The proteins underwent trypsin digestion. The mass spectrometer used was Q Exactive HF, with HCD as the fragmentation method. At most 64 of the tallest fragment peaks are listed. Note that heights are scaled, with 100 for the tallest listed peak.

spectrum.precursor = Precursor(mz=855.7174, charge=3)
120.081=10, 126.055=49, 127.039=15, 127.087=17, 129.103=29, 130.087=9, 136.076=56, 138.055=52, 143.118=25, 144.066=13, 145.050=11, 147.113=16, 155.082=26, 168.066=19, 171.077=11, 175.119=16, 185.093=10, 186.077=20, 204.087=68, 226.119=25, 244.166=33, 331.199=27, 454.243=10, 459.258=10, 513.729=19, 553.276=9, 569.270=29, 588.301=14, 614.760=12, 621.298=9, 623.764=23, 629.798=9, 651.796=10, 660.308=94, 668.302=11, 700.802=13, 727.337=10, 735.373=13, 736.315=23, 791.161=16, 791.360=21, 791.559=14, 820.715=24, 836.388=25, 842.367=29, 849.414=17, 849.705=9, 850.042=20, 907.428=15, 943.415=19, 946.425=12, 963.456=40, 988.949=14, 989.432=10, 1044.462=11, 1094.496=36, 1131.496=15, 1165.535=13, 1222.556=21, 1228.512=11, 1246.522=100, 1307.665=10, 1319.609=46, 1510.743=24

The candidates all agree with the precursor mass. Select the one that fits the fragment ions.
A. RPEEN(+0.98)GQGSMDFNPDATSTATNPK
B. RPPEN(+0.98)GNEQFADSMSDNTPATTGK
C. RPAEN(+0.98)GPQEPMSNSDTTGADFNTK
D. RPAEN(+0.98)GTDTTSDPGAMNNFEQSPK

Pick D, RPAEN(+0.98)GTDTTSDPGAMNNFEQSPK.

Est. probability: 98%
Marked peaks:
  120.08 immonium F
  127.09 internal-PG-28
  129.10 y1-18
  130.09 y1-17
  147.11 y1
  155.08 internal-PG
  185.09 internal-SP
  226.12 internal-PGA
  244.17 y2
  331.20 y3
  454.24 b4
  459.26 y4
  513.73 b10-18^2+
  569.27 b5
  588.30 y5
  614.76 b12-18^2+
  623.76 b12^2+
  651.80 y12-17^2+
  660.31 y12^2+
  700.80 b14^2+
  727.34 b7
  735.37 y6
  736.32 b15^2+
  842.37 b8
  849.41 y7
  849.71 precursor-18^3+
  850.04 precursor-17^3+
  943.42 b9
  946.43 y8-17
  963.46 y8
  1044.46 b10
  1094.50 y9
  1131.50 b11
  1165.54 y10
  1222.56 y11
  1228.51 b12-18
  1246.52 b12
  1319.61 y12